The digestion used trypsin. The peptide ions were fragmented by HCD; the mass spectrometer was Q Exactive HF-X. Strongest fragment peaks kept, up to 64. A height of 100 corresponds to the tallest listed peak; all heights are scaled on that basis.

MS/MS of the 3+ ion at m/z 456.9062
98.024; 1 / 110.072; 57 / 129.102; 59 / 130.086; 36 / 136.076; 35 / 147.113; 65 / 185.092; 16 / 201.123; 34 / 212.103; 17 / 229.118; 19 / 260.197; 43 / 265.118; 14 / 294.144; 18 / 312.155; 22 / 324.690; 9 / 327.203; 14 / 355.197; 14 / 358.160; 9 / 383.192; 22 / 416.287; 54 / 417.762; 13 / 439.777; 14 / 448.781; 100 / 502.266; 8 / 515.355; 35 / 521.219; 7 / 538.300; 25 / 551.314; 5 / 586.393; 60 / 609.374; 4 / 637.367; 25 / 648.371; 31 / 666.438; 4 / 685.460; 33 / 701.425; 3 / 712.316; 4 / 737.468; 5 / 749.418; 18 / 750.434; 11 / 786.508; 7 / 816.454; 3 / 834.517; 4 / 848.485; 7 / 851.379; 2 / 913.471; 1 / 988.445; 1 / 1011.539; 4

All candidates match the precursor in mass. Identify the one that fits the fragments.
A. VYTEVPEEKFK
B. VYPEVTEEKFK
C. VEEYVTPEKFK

Final answer: C, VEEYVTPEKFK. Per candidate, the matched b and y ions number 2 for A, 2 for B and 10 for C.

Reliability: 99%
What each peak is: 147.113 -> y1 | 551.314 -> y4 | 648.371 -> y5 | 324.690 -> y5^2+ | 749.418 -> y6 | 848.485 -> y7 | 1011.539 -> y8 | 229.118 -> b2 | 358.160 -> b3 | 521.219 -> b4 | 129.102 -> y1-H2O | 130.086 -> y1-NH3 | 201.123 -> a2 | 355.197 -> internal PEK | 502.266 -> internal PEKF | 136.076 -> imm. Y